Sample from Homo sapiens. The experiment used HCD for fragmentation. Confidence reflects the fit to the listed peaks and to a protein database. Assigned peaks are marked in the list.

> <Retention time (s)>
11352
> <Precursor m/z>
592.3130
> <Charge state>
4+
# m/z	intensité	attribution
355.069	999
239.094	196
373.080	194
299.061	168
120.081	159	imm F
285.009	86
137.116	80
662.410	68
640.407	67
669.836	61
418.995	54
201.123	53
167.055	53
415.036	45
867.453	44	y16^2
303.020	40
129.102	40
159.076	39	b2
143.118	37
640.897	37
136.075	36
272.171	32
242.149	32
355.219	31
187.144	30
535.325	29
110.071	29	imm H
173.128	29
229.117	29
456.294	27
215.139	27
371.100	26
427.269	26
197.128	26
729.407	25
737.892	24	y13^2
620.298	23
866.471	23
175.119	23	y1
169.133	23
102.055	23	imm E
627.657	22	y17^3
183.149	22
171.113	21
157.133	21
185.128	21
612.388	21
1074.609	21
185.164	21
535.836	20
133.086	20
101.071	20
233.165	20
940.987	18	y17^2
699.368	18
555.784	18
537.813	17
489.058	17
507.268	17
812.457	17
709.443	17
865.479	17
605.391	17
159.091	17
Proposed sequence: TGVDLFGTTDAVVKHVLEGHDR
Confidence: 60%
Precursor neutral mass: 2365.223 Da